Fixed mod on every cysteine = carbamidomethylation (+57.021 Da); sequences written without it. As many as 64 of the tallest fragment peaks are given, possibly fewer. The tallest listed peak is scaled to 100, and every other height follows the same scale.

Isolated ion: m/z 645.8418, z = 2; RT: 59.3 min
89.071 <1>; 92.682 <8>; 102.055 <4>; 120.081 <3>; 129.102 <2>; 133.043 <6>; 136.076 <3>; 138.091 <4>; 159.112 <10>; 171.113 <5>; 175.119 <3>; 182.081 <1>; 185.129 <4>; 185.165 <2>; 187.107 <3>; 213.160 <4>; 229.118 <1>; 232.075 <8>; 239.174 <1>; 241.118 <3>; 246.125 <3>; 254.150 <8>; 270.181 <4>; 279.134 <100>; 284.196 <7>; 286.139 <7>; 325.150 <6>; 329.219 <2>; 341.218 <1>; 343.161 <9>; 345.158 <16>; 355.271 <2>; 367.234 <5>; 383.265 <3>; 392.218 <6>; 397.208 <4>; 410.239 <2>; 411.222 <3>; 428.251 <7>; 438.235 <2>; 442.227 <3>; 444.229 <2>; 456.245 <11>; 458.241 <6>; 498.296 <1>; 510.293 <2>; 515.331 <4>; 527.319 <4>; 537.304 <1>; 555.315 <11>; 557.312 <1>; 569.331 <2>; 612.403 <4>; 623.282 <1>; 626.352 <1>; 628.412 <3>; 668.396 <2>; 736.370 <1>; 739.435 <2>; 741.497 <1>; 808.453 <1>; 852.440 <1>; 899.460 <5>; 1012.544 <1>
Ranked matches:
1. GDLGLVIACLPY, probability 99%
Monoisotopic mass: 1289.6690 Da | Error: +0.1 ppm | Matched intensity: 71% | Backbone bonds with an ion: 9 of 11 | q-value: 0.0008 | Order taken from the database: G1-L3
Assignments: y1 (182.081), y2 (279.134), y3 (392.218), y5 (623.282), y6 (736.370), b3 (286.139), b4 (343.161), b5 (456.245), b6 (555.315), b7 (668.396), b8 (739.435), b9 (899.460), b10 (1012.544), b4-18 (325.150), b5-18 (438.235), b6-18 (537.304), a5 (428.251), a6 (527.319), int(LG) (171.113), int(IA) (185.129), int(LV-28) (185.165), int(LV) (213.160), int(DL) (229.118), int(AC) (232.075), int(GLV) (270.181), int(LGL) (284.196), int(IAC) (345.158), int(LGLV) (383.265), int(VIAC) (444.229), int(IACL) (458.241), Imm-C(cam) (133.043), Imm-Y (136.076)

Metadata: Sample details: method: data-dependent acquisition. Digestion enzyme: trypsin. MS2 fragmentation method: HCD.